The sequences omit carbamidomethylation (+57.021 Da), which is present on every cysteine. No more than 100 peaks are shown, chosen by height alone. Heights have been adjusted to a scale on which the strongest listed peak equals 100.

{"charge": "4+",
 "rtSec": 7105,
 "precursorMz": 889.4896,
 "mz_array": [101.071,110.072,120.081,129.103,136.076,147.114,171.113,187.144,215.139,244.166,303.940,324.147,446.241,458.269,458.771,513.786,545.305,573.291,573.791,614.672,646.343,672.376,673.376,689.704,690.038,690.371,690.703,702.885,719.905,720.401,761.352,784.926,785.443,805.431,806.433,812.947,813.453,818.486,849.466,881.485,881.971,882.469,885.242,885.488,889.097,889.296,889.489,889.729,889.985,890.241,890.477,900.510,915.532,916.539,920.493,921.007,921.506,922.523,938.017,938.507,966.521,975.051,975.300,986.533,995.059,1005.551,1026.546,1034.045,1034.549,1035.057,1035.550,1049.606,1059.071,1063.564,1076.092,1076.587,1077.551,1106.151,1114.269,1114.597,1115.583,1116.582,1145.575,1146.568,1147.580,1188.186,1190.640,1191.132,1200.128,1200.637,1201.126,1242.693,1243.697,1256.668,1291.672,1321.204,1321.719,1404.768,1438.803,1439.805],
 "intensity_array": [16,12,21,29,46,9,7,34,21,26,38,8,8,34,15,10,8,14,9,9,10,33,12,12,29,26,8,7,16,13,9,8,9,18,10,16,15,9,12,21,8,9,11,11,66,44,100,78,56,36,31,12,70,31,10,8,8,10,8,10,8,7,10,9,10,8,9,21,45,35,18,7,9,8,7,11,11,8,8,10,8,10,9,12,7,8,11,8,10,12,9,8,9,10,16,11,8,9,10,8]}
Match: TLTDLKLDYLDLYLIHWPQGLQPGKELFPK [0.99]
PTMs: none; Molecular formula: C170H260N38O45; Precursor error: +1.9 ppm; Intensity explained: 47%; Bonds covered: 15 of 29; From protein: Aldose reductase-related protein 2 (Akr1b8, P45377); Residues: 96-125
What each peak is: {"101.071": "immonium Q", "110.072": "immonium H", "120.081": "immonium F", "129.103": "y1-H2O", "136.076": "immonium Y", "147.114": "y1", "171.113": "internal-GL", "187.144": "a2", "215.139": "b2", "244.166": "y2", "324.147": "internal-HW", "458.269": "y8²⁺", "458.771": "y8²⁺ isotope", "513.786": "y9-NH3²⁺", "646.343": "b11²⁺", "672.376": "internal-PGKELF", "673.376": "internal-PGKELF isotope", "702.885": "b12²⁺", "719.905": "y13²⁺", "720.401": "y13²⁺ isotope", "812.947": "y14²⁺", "813.453": "y14²⁺ isotope", "818.486": "y7", "881.485": "y15²⁺", "885.242": "prec-NH3⁴⁺", "885.488": "prec-NH3⁴⁺ isotope", "889.489": "prec⁴⁺", "900.510": "b8", "915.532": "y8", "916.539": "y8 isotope", "938.017": "y16²⁺", "1026.546": "y9-NH3", "1059.071": "b17²⁺", "1063.564": "b9", "1076.092": "y18²⁺", "1076.587": "y18²⁺ isotope", "1114.269": "y28³⁺", "1114.597": "y28³⁺ isotope", "1200.128": "b20²⁺", "1200.637": "b20²⁺ isotope", "1256.668": "b21²⁺", "1291.672": "b11", "1404.768": "b12", "1438.803": "y13", "1439.805": "y13 isotope"}

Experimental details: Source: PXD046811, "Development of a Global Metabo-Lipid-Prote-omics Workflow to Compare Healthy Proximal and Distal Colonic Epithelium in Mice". The sample is from Mus musculus. Conditions of this sample: genotype: wild type; health: healthy. Digestion protease: trypsin. Which instrument and fragmentation? Q Exactive HF-X and HCD.